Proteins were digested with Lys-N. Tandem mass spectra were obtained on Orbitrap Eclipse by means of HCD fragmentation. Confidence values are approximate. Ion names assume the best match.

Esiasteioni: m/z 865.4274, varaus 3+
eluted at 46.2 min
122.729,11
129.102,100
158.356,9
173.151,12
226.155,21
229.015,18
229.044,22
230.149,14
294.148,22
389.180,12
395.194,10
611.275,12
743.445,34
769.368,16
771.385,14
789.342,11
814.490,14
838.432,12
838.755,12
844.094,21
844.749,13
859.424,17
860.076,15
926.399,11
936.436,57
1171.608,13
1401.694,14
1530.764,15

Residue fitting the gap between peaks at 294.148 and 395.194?
Between the peaks lies a gap of 101.046, matching threonine (T), for which the residue mass is 101.048.

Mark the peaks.
- 226.155: b2
- 230.149: y2-CH4SO
- 294.148: y2
- 389.180: internal PYQ
- 395.194: y3
- 611.275: y5
- 743.445: b6
- 769.368: y13(2+)
- 814.490: b7
- 844.094: precursor-CH4SO(3+)
- 859.424: precursor-H2O(3+)
- 936.436: y8
- 1171.608: b10
- 1401.694: b12
- 1530.764: b13

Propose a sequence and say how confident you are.
KPYQLIAQDNETEKPIDSETKM[Oxidation] [confident]

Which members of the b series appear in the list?
b2, b6, b7, b10, b12 and b13.